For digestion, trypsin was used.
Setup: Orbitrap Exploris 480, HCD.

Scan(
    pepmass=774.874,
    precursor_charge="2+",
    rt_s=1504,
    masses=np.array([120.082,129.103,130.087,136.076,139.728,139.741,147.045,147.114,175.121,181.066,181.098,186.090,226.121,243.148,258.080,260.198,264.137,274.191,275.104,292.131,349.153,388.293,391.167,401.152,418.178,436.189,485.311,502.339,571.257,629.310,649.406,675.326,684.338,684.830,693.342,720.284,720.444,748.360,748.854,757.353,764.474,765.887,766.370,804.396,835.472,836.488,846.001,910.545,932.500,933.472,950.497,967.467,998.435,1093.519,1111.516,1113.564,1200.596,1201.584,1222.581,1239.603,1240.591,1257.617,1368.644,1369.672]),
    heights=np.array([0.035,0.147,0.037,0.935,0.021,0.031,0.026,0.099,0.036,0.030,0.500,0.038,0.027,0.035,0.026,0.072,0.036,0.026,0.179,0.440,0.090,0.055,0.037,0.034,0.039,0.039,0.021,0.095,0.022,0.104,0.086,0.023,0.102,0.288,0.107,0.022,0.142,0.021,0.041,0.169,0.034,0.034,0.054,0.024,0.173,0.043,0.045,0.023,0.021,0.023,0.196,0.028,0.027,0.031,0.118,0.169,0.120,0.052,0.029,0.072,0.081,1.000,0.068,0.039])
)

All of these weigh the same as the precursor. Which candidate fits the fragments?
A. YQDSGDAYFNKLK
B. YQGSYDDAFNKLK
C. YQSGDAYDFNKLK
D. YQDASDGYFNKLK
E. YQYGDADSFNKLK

The answer is B, YQGSYDDAFNKLK. b and y ions matched to peaks: 9 for A, 16 for B, 11 for C, 9 for D and 9 for E.

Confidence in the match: 0.99
Identified fragments:
ion	m/z
imm F	120.08
y1-18	129.10
y1-17	130.09
imm Y	136.08
y1	147.11
internal-QG	186.09
internal-NK	243.15
y2	260.20
a2	264.14
b2-17	275.10
b2	292.13
b3	349.15
y3	388.29
b4-18	418.18
b4	436.19
y4-17	485.31
y4	502.34
y11^2	629.31
y5	649.41
y12-18^2	684.34
y12-17^2	684.83
y12^2	693.34
y6	720.44
y7	835.47
y8-17	933.47
y8	950.50
y9	1113.56
y10	1200.60
y11-18	1239.60
y11-17	1240.59
y11	1257.62
y12-17	1368.64